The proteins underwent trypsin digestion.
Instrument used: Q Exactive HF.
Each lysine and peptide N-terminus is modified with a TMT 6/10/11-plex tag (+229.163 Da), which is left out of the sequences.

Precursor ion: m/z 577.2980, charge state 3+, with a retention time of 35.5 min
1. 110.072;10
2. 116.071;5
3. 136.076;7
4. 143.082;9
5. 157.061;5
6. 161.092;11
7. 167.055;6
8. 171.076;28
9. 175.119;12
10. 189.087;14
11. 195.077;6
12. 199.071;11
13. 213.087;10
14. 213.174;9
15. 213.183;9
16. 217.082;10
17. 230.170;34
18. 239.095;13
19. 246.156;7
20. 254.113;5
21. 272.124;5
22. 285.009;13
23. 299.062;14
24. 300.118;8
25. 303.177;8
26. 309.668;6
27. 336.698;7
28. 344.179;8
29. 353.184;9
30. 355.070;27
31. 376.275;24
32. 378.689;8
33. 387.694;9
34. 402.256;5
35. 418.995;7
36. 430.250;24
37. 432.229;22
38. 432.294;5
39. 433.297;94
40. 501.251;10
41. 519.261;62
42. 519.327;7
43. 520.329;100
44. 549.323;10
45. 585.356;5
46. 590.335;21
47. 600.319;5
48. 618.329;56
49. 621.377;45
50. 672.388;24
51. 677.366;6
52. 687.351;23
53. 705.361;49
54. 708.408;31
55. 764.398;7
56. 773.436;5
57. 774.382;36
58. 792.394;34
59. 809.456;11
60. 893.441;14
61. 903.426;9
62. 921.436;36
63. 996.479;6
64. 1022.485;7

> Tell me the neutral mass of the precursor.
The value is 1728.872 Da, the product of (m/z − 1.00728) and 3.

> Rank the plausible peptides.
SDSVSSETSTSGK - 99%

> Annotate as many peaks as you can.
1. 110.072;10 ?
2. 116.071;5 ?
3. 136.076;7 ?
4. 143.082;9 ?
5. 157.061;5 ?
6. 161.092;11 int. TS-CO
7. 167.055;6 ?
8. 171.076;28 int. TS-H2O
9. 175.119;12 ?
10. 189.087;14 int. TS
11. 195.077;6 ?
12. 199.071;11 int. SE-H2O
13. 213.087;10 ?
14. 213.174;9 ?
15. 213.183;9 ?
16. 217.082;10 int. SE
17. 230.170;34 tag ion
18. 239.095;13 ?
19. 246.156;7 ?
20. 254.113;5 ?
21. 272.124;5 ?
22. 285.009;13 ?
23. 299.062;14 ?
24. 300.118;8 ?
25. 303.177;8 ?
26. 309.668;6 ?
27. 336.698;7 ?
28. 344.179;8 ?
29. 353.184;9 ?
30. 355.070;27 ?
31. 376.275;24 y1
32. 378.689;8 ?
33. 387.694;9 ?
34. 402.256;5 ?
35. 418.995;7 ?
36. 430.250;24 ?
37. 432.229;22 b2
38. 432.294;5 ?
39. 433.297;94 y2
40. 501.251;10 b3-H2O
41. 519.261;62 b3
42. 519.327;7 ?
43. 520.329;100 y3
44. 549.323;10 ?
45. 585.356;5 ?
46. 590.335;21 a4
47. 600.319;5 b4-H2O
48. 618.329;56 b4
49. 621.377;45 y4
50. 672.388;24 ?
51. 677.366;6 a5
52. 687.351;23 b5-H2O
53. 705.361;49 b5
54. 708.408;31 y5
55. 764.398;7 a6
56. 773.436;5 ?
57. 774.382;36 b6-H2O
58. 792.394;34 b6
59. 809.456;11 y6
60. 893.441;14 a7
61. 903.426;9 b7-H2O
62. 921.436;36 b7
63. 996.479;6 ?
64. 1022.485;7 b8

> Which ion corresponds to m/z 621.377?
The signal at m/z 621.377 is annotated y4: the last 4 residues (TSGK), charge 1+.

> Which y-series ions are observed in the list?
y1, y2, y3, y4, y5 and y6.

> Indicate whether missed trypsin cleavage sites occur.
No.